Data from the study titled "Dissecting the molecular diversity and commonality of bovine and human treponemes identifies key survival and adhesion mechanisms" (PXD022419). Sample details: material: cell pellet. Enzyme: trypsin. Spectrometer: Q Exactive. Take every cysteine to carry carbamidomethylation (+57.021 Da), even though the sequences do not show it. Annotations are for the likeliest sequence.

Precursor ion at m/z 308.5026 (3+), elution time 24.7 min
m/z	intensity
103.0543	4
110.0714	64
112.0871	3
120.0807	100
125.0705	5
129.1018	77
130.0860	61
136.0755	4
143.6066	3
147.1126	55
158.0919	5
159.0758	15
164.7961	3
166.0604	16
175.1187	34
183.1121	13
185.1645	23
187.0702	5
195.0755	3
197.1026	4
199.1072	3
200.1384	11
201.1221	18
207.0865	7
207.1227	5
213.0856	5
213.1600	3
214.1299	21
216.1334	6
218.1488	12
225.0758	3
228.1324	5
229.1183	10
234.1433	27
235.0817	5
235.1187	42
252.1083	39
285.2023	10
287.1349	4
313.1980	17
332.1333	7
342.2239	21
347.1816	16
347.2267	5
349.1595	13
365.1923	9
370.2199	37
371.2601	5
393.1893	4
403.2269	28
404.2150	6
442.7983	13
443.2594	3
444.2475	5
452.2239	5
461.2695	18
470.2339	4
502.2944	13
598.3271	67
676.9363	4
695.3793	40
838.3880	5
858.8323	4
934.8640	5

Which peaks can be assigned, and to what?
* 110.0714 = imm H
* 129.1018 = y1-H2O
* 130.0860 = y1-NH3
* 147.1126 = y1
* 201.1221 = a2
* 216.1334 = y2-H2O
* 229.1183 = b2
* 234.1433 = y2
* 347.2267 = y3
* 349.1595 = int(PHN)
* 365.1923 = int(HNL)
* 443.2594 = y4-H2O
* 444.2475 = y4-NH3
* 452.2239 = int(HNLS)
* 461.2695 = y4
* 598.3271 = y5
* 695.3793 = y6

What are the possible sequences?
IDPHNLSK [firm]

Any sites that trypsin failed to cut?
The peptide contains none.

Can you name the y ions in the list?
y1, y2, y3, y4, y5 and y6.